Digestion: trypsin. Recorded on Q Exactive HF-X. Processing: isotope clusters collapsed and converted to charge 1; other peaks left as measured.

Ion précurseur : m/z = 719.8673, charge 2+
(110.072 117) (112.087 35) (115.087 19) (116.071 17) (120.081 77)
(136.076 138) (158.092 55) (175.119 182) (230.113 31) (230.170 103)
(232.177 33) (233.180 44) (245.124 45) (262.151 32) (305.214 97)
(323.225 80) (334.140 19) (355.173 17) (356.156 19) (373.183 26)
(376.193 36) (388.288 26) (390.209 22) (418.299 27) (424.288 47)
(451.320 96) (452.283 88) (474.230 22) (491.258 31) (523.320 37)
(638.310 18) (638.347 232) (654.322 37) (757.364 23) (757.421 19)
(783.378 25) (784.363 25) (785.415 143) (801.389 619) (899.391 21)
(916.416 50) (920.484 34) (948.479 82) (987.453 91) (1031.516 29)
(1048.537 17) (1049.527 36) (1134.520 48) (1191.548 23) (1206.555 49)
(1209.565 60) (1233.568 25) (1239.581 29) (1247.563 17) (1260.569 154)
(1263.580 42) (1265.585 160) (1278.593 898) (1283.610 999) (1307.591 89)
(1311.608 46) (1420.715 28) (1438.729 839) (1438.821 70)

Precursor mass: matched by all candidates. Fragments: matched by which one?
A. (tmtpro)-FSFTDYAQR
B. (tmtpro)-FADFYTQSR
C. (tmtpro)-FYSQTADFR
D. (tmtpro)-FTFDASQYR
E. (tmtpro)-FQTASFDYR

Option B: (tmtpro)-FADFYTQSR. Tally of matched b and y ions: 3 for A, 14 for B, 3 for C, 3 for D and 3 for E.

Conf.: 99%
Fragment ions:
precursor 1438.73
y6 801.39
b3 638.35
y1 175.12
b4 785.42
imm. Y 136.08
cleaved tag 305.21
y8 987.45
b1 452.28
b5 948.48
imm. F 120.08
y1-17 158.09
y7 916.42
a1 424.29
y2-17 245.12
b2 523.32
y5 654.32
b6 1049.53
imm. R-17 112.09
a5 920.48
y2 262.15
y4 491.26
b6-18 1031.52
y3-17 373.18
y6-18 783.38
y6-17 784.36
y3 390.21
y4-17 474.23
y7-17 899.39
ADF internal 334.14
a4 757.42